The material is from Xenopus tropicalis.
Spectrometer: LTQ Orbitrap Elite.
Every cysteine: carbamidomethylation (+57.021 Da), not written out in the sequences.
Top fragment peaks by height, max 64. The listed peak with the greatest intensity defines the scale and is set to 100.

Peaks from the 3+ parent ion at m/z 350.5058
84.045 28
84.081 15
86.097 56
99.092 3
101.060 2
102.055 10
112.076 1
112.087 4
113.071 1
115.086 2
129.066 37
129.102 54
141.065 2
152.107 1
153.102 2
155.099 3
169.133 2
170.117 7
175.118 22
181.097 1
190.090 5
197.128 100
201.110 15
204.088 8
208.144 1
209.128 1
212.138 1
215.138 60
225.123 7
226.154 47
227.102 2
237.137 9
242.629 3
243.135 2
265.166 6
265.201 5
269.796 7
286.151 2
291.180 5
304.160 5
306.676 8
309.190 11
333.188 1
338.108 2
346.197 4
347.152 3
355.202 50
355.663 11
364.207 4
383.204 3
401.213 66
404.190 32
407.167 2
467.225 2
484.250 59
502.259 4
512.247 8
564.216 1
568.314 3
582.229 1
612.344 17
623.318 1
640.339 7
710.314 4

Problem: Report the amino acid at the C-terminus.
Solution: The residue is arginine (R).

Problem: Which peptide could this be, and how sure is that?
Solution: EIPKT[+79.9663]PER [99%]

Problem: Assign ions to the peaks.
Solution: imm(E-H2O) (84.045) | imm(K-NH3) (84.081) | imm(L/I) (86.097) | a1 (102.055) | imm(R-NH3) (112.087) | y1 (175.118) | y3++ (201.110) | a2 (215.138) | b2-H2O (225.123) | int(PK) (226.154) | int(PE) (227.102) | y4-H3PO4++ (242.629) | b2 (243.135) | y6+++ (269.796) | y2-H2O (286.151) | y2 (304.160) | y5-H3PO4++ (306.676) | y5-NH3++ (347.152) | y6-H3PO4++ (355.202) | y5++ (355.663) | y3-H2O (383.204) | y3 (401.213) | y6++ (404.190) | int(PKT[+79.9663]) (407.167) | y4-H3PO4 (484.250) | y4-H2O (564.216) | y4 (582.229) | y5-H3PO4 (612.344) | y5 (710.314)